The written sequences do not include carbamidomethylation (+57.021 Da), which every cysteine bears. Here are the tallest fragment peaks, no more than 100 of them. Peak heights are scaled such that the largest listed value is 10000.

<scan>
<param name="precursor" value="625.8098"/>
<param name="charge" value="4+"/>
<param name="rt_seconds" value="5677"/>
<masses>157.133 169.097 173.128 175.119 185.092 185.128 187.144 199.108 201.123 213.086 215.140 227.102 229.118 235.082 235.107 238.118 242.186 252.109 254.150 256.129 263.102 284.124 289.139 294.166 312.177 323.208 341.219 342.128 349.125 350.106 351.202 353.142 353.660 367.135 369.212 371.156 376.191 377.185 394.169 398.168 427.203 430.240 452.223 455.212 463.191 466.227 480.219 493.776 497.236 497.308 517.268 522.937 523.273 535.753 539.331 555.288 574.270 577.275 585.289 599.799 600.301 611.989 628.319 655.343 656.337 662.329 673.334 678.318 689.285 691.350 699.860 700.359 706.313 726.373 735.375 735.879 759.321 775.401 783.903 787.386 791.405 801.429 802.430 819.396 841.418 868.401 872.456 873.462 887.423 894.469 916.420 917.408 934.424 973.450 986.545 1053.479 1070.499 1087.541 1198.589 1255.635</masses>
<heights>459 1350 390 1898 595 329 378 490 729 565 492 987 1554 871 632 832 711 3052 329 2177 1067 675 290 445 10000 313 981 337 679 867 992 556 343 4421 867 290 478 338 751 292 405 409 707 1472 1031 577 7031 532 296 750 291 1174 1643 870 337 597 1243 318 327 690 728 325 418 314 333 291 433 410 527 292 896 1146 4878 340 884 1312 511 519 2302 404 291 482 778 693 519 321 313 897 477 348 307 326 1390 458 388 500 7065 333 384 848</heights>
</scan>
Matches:
1. NHDLPEIDPASLKPGENVFDHR (secure, 99%)
PTMs: none
Error: -1.7 ppm
Share of listed intensity explained: 82%
Backbone bonds with an ion: 20 of 21
From protein: ATPase MipZ (SPO0689, Q5LVL1)
Location: 69-90
Species: Ruegeria pomeroyi
Neutral mass: 2499.210 Da
Order not fixed by the main ion series: N1-H2
Identified fragments:
y2 312.177
y9 1070.499
b4 480.219
b6 706.313
b3 367.135
b2 252.109
y14 2+ 783.903
internal PAS 256.129
y1 175.119
y14 3+ iso1 523.273
internal DL 229.118
internal DLPE 455.212
b8 934.424
internal PA 169.097
y13 2+ iso1 735.879
y4 574.270
y14 3+ 522.937
y12 2+ iso1 700.359
internal FD 263.102
b4-NH3 463.191
internal PE 227.102
y12 2+ 699.860
y13 2+ 735.375
b2-NH3 235.082
y9 2+ 535.753
internal PASL 369.212
b3-NH3 350.106
internal PAS-H2O 238.118
internal PASLK 497.308
internal SL 201.123
y10 2+ iso1 600.301
internal LK 242.186
a4 452.223
b7 819.396
y10 2+ 599.799
b3-H2O 349.125
internal DPA 284.124
internal FD-CO 235.107
internal DP-CO 185.092
internal DP 213.086
b6-NH3 689.285
y15 2+ 841.418
y9-NH3 1053.479
internal PE-CO 199.108
y8 973.450
y2-H2O 294.166
y5 673.334
a6 678.318
y3 427.203
y6 787.386
internal SL-CO 173.128
y10 1198.589
b6 2+ 353.660
y13-H2O 2+ 726.373
y11 2+ 656.337
b5 577.275
y7 916.420
internal PGENV 497.236
y12-NH3 2+ 691.350
internal PGEN 398.168
a7 791.405
internal DPAS 371.156
b5 2+ 289.139

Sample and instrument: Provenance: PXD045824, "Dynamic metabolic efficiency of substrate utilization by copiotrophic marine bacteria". Organisms in this study: Alteromonas macleodii and Ruegeria pomeroyi DSS-3. Sample conditions: strain: DSS-3; material: cells; medium: acetate. Proteolysis was carried out with trypsin. The spectra were recorded on Orbitrap Fusion.